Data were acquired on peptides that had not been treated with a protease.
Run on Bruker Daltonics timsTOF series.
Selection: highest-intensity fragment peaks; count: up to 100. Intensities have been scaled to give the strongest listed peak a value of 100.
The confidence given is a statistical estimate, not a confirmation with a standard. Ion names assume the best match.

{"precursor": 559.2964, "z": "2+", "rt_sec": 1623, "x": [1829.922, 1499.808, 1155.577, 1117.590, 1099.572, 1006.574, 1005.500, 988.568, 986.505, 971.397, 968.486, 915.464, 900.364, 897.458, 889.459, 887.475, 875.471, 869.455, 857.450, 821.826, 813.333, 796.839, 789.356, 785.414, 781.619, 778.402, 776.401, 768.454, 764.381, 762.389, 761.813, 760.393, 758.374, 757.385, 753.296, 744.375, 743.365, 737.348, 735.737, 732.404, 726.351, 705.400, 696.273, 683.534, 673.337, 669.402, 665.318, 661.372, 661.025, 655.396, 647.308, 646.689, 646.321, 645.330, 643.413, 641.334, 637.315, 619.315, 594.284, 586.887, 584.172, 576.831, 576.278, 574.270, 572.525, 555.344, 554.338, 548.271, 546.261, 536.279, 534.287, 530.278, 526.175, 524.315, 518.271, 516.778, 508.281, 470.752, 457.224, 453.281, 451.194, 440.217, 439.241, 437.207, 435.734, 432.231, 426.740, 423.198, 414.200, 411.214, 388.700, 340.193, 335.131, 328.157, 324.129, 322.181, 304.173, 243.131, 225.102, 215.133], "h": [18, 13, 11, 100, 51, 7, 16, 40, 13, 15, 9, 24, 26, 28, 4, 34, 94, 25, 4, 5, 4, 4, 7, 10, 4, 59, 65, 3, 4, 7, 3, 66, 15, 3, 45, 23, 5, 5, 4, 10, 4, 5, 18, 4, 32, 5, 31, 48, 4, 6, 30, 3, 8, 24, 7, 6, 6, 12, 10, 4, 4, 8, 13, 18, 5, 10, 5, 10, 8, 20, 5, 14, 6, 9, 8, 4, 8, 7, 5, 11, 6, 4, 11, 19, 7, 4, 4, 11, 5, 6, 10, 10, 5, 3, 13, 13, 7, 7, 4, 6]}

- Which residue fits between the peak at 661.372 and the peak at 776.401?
  The gap amounts to 115.029; the matching residue is aspartate (D) at residue mass 115.027.

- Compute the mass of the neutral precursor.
  Taking the proton mass 1.00728 off the m/z and then multiplying by 2 gives 1116.578 Da.

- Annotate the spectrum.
  a2	215.133
b2	243.131
y3-H2O	322.181
internal DHA	324.129
y3	340.193
y7^2	388.700
internal VDHA	423.198
internal DHAL	437.207
y4	453.281
b4	457.224
y5	524.315
b5-H2O	576.278
b5	594.284
b6-H2O	647.308
y6	661.372
b6	665.318
y7-H2O	758.374
b7-H2O	760.393
y7	776.401
b7	778.402
y8-H2O	857.450
y8	875.471
a8	887.475
b8-H2O	897.458
b8	915.464
b9-H2O	968.486
b9	986.505
y9	988.568
precursor	1117.590

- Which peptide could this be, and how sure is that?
  EIVDHALHAL
Probability: 99%

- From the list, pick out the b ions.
  b2, b4, b5, b6, b7, b8 and b9.

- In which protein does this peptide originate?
  Catenin delta-1 (CTNND1, O60716), residues 488 to 497.

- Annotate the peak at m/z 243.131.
  The signal at m/z 243.131 corresponds to b2, namely the first 2 residues (EI), charge 1+.